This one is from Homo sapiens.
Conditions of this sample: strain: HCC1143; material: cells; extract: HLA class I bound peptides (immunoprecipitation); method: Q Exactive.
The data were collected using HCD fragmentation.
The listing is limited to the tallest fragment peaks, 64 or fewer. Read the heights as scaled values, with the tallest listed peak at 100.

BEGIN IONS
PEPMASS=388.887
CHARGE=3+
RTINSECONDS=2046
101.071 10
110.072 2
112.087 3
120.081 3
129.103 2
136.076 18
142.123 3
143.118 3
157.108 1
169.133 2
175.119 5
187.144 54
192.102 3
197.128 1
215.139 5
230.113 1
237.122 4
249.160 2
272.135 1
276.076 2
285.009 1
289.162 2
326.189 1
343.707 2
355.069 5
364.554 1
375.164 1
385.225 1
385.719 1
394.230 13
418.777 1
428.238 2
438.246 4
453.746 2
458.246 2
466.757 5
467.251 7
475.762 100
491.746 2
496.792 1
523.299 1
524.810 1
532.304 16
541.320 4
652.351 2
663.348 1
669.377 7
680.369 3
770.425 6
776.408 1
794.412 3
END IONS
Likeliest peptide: TLYTQIRNR - confident, 99%
Mods: none | Elemental formula: C50H85N17O15 | Bonds covered: 6 of 8
Peak identities:
m/z 101.071: Imm-Q
m/z 112.087: Imm-R-17
m/z 136.076: Imm-Y
m/z 157.108: y1-18
m/z 175.119: y1
m/z 187.144: a2
m/z 197.128: b2-18
m/z 215.139: b2
m/z 230.113: TQ internal
m/z 272.135: y2-17
m/z 289.162: y2
m/z 343.707: y5^2
m/z 385.225: y6-18^2
m/z 385.719: y6-17^2
m/z 394.230: y6^2
m/z 428.238: y3-17
m/z 466.757: y7-18^2
m/z 467.251: y7-17^2
m/z 475.762: y7^2
m/z 523.299: y8-18^2
m/z 532.304: y8^2
m/z 541.320: y4-17
m/z 669.377: y5-17
m/z 770.425: y6-17